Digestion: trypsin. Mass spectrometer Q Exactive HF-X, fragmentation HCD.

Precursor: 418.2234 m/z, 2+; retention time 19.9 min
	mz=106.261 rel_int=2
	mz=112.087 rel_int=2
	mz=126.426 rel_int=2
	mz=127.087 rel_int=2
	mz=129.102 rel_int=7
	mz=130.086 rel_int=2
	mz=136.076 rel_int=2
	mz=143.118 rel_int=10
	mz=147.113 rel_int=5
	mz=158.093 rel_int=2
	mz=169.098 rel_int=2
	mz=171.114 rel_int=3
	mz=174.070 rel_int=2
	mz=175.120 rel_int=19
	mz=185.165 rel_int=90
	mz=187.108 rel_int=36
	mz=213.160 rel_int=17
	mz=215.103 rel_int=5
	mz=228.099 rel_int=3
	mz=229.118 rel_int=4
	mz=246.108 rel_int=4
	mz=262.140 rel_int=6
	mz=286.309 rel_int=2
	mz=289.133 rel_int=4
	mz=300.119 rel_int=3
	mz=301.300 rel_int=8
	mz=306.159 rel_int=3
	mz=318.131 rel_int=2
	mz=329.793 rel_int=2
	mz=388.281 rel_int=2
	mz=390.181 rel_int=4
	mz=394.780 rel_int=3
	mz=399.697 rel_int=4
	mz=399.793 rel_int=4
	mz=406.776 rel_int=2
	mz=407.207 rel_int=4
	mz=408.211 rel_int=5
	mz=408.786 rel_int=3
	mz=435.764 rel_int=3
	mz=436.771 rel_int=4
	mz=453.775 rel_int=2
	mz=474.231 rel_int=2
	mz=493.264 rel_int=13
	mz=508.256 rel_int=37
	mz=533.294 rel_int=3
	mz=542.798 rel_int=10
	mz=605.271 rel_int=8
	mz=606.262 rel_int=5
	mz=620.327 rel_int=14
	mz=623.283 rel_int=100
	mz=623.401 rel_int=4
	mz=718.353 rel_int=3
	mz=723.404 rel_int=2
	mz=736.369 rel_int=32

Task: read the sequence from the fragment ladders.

Converting the precursor at m/z 418.2234 (2+) to neutral mass gives 834.432 Da.

With water plus a proton (19.018) as the starting point, the y ladder from the C-terminus reads:
y1 175.120: +156.102 = R
y2 306.159: +131.039 = M
y3 407.207: +101.048 = T
y4 508.256: +101.049 = T
y5 623.283: +115.027 = D
y6 736.369: +113.086 = L/I
The whole peptide (MH+) lies 99.07 above the last y ion, matching V

VLDTTMR is the matched peptide, and its calculated mass is 834.427 Da. Telling L from I takes more than these masses.

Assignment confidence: very high
Annotation: 112.087 immonium R-NH3, 158.093 y1-NH3+, 175.120 y1+, 185.165 a2+, 213.160 b2+, 229.118 LD internal, 289.133 y2-NH3+, 300.119 DTT-H2O internal, 306.159 y2+, 318.131 DTT internal, 390.181 y3-NH3+, 407.207 y3+, 508.256 y4+, 605.271 y5-H2O+, 606.262 y5-NH3+, 623.283 y5+, 718.353 y6-H2O+, 736.369 y6+